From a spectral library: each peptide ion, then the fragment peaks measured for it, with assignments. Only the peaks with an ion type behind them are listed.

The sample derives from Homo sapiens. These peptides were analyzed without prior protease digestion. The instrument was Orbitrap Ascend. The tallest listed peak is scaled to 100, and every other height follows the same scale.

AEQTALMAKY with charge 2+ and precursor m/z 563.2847
136.076;65 immonium Y
173.092;58 a2
182.081;100 y1
201.087;32 b2
310.176;32 y2
329.146;10 b3
381.213;23 y3
412.181;8 b4-18
512.255;35 y4
625.339;24 y5
696.375;32 y6
797.422;57 y7
907.470;64 y8-18
908.457;35 y8-17
925.479;53 y8
Posterior probability: 99%

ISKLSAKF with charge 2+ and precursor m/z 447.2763
120.081;29 immonium F
166.086;14 y1
173.128;8 a2
201.124;5 b2
294.182;9 y2
311.209;3 b3-18
329.219;4 b3
338.706;5 y6-17^2+
364.737;4 b7^2+
365.218;3 y3
400.256;8 internal KLSA
424.292;4 b4-18
438.769;5 parent-17^2+
442.302;6 b4
452.251;18 y4
565.336;22 y5
582.365;5 b6-18
600.373;4 b6
693.431;39 y6
728.469;5 b7
780.461;100 y7
893.549;59 parent
Posterior probability: 99%

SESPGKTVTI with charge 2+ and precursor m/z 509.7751
132.102;17 y1
189.087;61 a2
217.082;53 b2
233.150;24 y2
304.114;16 b3
358.221;47 y7^2+
618.386;22 y6
715.431;100 y7
802.467;89 y8
Posterior probability: 99%